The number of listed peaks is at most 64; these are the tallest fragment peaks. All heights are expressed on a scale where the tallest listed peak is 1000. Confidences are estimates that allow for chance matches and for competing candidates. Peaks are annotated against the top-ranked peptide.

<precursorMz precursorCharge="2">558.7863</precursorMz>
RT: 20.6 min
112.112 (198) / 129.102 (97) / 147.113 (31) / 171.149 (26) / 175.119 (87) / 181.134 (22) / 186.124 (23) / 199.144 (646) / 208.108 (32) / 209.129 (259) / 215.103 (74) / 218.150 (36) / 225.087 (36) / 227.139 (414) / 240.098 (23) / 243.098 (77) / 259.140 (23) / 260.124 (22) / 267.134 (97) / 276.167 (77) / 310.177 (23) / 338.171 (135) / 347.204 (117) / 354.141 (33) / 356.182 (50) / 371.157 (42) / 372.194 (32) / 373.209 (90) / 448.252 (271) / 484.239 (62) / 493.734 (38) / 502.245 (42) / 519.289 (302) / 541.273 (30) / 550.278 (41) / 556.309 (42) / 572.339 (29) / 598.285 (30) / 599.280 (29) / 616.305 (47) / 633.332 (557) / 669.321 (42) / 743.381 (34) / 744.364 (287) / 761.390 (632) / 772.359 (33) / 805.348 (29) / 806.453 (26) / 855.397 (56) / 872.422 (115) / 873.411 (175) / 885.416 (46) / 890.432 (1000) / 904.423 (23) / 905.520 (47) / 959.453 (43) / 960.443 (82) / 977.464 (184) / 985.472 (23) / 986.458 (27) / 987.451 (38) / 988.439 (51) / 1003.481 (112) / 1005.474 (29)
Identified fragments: 175.119 -> y1 +R; 276.167 -> y2 +T; 347.204 -> y3 +A; 448.252 -> y4 +T; 519.289 -> y5 +A; 633.332 -> y6 +N; 761.390 -> y7 +Q; 890.432 -> y8 +E; 977.464 -> y9 +S; 227.139 -> b2 +[+26.0157]-IS; 356.182 -> b3 +E; 484.239 -> b4 +Q; 598.285 -> b5 +N; 669.321 -> b6 +A; 259.140 -> y2-NH3; 616.305 -> y6-NH3; 743.381 -> y7-H2O; 744.364 -> y7-NH3; 372.194 -> y7-H2O^2+; 872.422 -> y8-H2O; 873.411 -> y8-NH3; 959.453 -> y9-H2O; 960.443 -> y9-NH3; 209.129 -> b2-H2O; 338.171 -> b3-H2O; 112.112 -> a1; 199.144 -> a2; 550.278 -> parent-NH3^2+
Best hit: [+26.0157]-ISEQNATATR, 55%

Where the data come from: Source organism: Flavobacterium johnsoniae UW101. Sample conditions: strain: UW101; extract: SDS-PAGE gel bands, trypsin digest. Enzymatic digestion was performed using trypsin. The measurements were made on Orbitrap Fusion Lumos.